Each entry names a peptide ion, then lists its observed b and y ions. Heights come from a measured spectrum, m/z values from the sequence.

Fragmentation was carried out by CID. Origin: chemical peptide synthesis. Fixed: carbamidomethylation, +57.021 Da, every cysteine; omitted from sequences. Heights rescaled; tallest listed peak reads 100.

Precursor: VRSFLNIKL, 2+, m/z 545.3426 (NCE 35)
(245.642; 1) "b4++"
(256.177; 1) "b2"
(260.197; 14) "y2"
(343.209; 2) "b3"
(359.206; 2) "b6++"
(373.281; 3) "y3"
(415.748; 4) "b7++"
(479.795; 20) "b8++"
(487.324; 6) "y4"
(490.277; 5) "b4"
(495.808; 2) "y8++"
(600.408; 2) "y5"
(603.361; 9) "b5"
(717.404; 26) "b6"
(830.488; 100) "b7"
(834.508; 2) "y7"
(958.583; 5) "b8"

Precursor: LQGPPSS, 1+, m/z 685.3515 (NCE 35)
(290.135; 10) "y3"
(387.187; 46) "y4"
(396.224; 2) "b4"
(444.209; 100) "y5"
(493.277; 2) "b5"
(572.267; 3) "y6"
(580.309; 16) "b6"

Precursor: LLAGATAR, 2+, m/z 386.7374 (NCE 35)
(175.119; 2) "y1"
(227.175; 43) "b2"
(246.156; 1) "y2"
(273.653; 2) "y6++"
(298.213; 9) "b3"
(330.195; 2) "y7++"
(347.204; 5) "y3"
(355.234; 3) "b4"
(418.241; 4) "y4"
(426.271; 3) "b5"
(475.262; 18) "y5"
(546.299; 100) "y6"
(659.383; 3) "y7"

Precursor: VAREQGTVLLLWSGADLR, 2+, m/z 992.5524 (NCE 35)
(288.203; 18) "y2"
(327.214; 2) "b3"
(403.230; 1) "y3"
(456.257; 2) "b4"
(531.289; 2) "y5"
(584.315; 2) "b5"
(618.321; 4) "y6"
(742.384; 2) "b7"
(804.400; 9) "y7"
(841.453; 4) "b8"
(905.497; 1) "b17++"
(907.500; 7) "y16++"
(917.484; 9) "y8"
(954.537; 5) "b9"
(1030.568; 7) "y9"
(1067.621; 8) "b10"
(1143.652; 8) "y10"
(1180.705; 10) "b11"
(1242.720; 4) "y11"
(1343.768; 3) "y12"
(1366.784; 7) "b12"
(1400.790; 6) "y13"
(1453.816; 3) "b13"
(1510.838; 2) "b14"
(1528.848; 4) "y14"
(1581.875; 2) "b15"
(1657.891; 4) "y15"
(1696.902; 100) "b16"
(1809.986; 4) "b17"

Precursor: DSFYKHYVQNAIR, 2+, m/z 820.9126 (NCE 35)
(350.135; 7) "b3"
(473.283; 5) "y4"
(500.770; 10) "y8++"
(513.198; 5) "b4"
(564.817; 6) "y9++"
(584.775; 2) "b9++"
(601.342; 10) "y5"
(641.293; 2) "b5"
(646.349; 8) "y10++"
(677.315; 2) "b11++"
(700.410; 22) "y6"
(719.883; 6) "y11++"
(733.857; 2) "b12++"
(763.399; 39) "y12++"
(778.352; 3) "b6"
(863.473; 45) "y7"
(941.415; 8) "b7"
(1000.532; 100) "y8"
(1040.484; 6) "b8"
(1128.627; 13) "y9"
(1168.542; 3) "b9"
(1282.585; 1) "b10"
(1291.691; 3) "y10"
(1353.622; 1) "b11"
(1466.706; 4) "b12"